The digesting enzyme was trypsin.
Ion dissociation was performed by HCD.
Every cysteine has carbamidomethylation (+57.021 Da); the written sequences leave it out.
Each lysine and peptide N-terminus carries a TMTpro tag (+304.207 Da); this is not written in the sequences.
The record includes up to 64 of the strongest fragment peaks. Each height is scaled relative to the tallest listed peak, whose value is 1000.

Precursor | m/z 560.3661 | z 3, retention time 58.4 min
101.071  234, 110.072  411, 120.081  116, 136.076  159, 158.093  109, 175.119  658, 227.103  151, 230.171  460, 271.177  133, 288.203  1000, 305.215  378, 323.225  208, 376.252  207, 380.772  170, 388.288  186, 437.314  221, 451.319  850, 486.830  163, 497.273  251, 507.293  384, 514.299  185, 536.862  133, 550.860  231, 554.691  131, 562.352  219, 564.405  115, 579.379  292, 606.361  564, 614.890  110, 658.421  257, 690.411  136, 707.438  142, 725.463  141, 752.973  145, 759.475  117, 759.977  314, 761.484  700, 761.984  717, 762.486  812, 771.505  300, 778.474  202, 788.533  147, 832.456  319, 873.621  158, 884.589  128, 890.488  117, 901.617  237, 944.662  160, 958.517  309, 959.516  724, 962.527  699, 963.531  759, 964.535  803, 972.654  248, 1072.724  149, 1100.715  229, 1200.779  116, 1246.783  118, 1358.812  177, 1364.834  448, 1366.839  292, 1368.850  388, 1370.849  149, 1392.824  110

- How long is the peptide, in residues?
  9 residues long.

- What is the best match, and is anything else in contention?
  RLTLLAQQK (0.99)

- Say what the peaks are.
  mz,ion
101.071,immonium Q
305.215,intact tag
451.319,y1
486.830,b6++
550.860,b7++
554.691,precursor-NH3+++
562.352,y2-NH3
579.379,y2
614.890,b8++
658.421,b3-NH3
690.411,y3-NH3
707.438,y3
771.505,b4-NH3
778.474,y4
788.533,b4
873.621,a5
884.589,b5-NH3
901.617,b5
944.662,a6
972.654,b6
1072.724,a7
1100.715,b7

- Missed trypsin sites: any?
  Uncut after R1; total 1.